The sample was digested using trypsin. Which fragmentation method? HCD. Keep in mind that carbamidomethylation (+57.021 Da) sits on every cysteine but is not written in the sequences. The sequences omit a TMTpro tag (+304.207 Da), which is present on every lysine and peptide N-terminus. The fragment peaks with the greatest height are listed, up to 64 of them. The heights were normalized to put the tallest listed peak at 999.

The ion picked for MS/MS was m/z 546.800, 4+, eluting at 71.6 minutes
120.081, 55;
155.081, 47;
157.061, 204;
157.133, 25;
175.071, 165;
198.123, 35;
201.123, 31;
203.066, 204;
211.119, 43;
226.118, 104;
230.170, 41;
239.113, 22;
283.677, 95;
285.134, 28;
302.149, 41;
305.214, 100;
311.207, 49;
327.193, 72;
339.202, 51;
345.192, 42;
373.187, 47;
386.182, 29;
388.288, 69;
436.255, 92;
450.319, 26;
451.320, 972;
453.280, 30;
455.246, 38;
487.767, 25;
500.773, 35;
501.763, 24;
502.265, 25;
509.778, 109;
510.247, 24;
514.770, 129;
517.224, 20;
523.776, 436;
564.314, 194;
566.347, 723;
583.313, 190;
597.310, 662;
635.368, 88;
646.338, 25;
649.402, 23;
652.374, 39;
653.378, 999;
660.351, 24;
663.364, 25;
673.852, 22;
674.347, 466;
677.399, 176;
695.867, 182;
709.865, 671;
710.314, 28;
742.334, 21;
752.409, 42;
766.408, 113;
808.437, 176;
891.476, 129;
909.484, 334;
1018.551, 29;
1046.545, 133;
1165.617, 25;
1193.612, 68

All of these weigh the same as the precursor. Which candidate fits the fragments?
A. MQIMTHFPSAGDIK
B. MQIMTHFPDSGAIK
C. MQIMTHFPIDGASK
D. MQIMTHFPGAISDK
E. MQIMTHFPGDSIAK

D

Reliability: 0.99
Fragment annotation: 653.378 y3, 451.320 y1, 566.347 y2, 709.865 b10++, 597.310 b7++, 674.347 b9++, 523.776 b6++, 909.484 b5, 203.066 internal SD, 564.314 b2, 677.399 b3, 808.437 b4, 175.071 internal SD-CO, 1046.545 b6, 514.770 b6-H2O++, 891.476 b5-H2O, 766.408 b11++, 226.118 internal PGA, 305.214 whole tag, 283.677 y2++, 436.255 b1, 635.368 y3-H2O, 327.193 y3++, 1193.612 b7, 120.081 imm F, 339.202 internal PGAI, 155.081 internal PG, 373.187 internal FPGA, 211.119 internal TH-CO, 302.149 internal FPG, 201.123 internal IS, 386.182 internal THF, 1018.551 a6, 285.134 internal HF, 1165.617 a7, 649.402 a3, 239.113 internal TH, 517.224 internal MTHF